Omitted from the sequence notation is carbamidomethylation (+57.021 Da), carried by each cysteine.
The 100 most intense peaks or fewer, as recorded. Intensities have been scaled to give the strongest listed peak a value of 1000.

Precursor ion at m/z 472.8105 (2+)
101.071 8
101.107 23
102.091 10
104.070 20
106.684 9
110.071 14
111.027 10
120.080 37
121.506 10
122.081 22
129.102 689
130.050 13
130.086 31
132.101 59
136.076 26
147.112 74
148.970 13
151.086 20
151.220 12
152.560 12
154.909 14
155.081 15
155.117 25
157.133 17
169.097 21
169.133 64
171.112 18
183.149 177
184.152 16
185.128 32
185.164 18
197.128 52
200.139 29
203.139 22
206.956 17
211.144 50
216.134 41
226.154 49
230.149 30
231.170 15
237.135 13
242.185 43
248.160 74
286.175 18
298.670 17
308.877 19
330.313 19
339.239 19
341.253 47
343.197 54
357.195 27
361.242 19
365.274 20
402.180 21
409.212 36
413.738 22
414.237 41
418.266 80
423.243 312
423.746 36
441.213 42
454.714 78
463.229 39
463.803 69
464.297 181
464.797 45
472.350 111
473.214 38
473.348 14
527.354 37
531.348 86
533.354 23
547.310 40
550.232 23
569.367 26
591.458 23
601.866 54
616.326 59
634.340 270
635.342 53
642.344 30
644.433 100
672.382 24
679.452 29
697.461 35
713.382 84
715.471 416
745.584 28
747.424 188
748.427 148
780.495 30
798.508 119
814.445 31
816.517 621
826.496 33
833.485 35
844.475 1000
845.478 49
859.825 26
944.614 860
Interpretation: KTALLGLTK
Confidence: confident
Next best: none
Modified residues: none
Formula: C43H81N11O12
Theoretical neutral mass: 943.6066 Da
Precursor mass error: -0.2 ppm
Bond coverage: 8 of 8
Species: Homo sapiens
Assigned peaks: 944.614 [p], 129.102 [y1-H2O], 816.517 [y8], 715.471 [y7], 464.297 [p-NH3(2+)], 798.508 [b8], 644.433 [y6], 531.348 [y5], 418.266 [y4], 248.160 [y2], 147.112 [y1], 463.803 [p-H2O(2+)], 464.797 [p-NH3(2+) 13C], 527.354 [b5], 697.461 [b7], 130.086 [y1-NH3], 230.149 [b2], 780.495 [b8-H2O], 679.452 [b7-H2O], 101.107 [a1], 361.242 [y3], 286.175 [int TAL]

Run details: Taxon: Homo sapiens. The samples were not digested with a protease. The instrument in this experiment was Orbitrap Fusion Lumos.